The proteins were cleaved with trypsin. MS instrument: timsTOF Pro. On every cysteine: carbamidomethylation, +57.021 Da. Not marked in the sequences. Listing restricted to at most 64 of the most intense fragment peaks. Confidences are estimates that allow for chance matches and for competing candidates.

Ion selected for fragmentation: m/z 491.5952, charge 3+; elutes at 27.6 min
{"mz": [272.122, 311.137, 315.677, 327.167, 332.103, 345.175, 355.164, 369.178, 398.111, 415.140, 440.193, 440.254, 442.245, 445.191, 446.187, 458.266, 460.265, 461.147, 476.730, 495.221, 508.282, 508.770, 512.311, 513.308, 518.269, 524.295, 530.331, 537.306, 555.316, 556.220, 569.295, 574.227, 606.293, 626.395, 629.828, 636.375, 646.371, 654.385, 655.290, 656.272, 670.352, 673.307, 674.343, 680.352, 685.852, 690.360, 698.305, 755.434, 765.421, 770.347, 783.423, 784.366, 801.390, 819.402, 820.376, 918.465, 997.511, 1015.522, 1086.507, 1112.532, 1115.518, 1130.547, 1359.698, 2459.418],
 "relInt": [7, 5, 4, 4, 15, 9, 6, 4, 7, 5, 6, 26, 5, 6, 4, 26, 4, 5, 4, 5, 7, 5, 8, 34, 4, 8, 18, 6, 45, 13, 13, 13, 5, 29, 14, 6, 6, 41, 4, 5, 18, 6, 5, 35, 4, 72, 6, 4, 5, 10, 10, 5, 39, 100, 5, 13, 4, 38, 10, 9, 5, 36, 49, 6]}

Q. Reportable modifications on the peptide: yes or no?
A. No, none.

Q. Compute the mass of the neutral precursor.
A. Subtract 1.00728 from the m/z and multiply the result by 3: 1471.764 Da.

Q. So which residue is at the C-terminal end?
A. That is lysine (K).

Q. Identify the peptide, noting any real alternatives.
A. {"LTKDPVECGNLVK": "firm"}

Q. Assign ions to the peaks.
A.
327.167 → int(TKD-H2O)
332.103 → int(CGN)
345.175 → int(TKD)
440.254 → b4-H2O
458.266 → b4
461.147 → int(ECGN)
513.308 → y5-NH3
530.331 → y5
537.306 → b5-H2O
555.316 → b5
629.828 → y11++
636.375 → b6-H2O
654.385 → b6
680.352 → y12++
690.360 → y6
755.434 → a7
765.421 → b7-H2O
783.423 → b7
801.390 → y7-H2O
819.402 → y7
918.465 → y8
997.511 → y9-H2O
1015.522 → y9
1112.532 → y10-H2O
1130.547 → y10
1359.698 → y12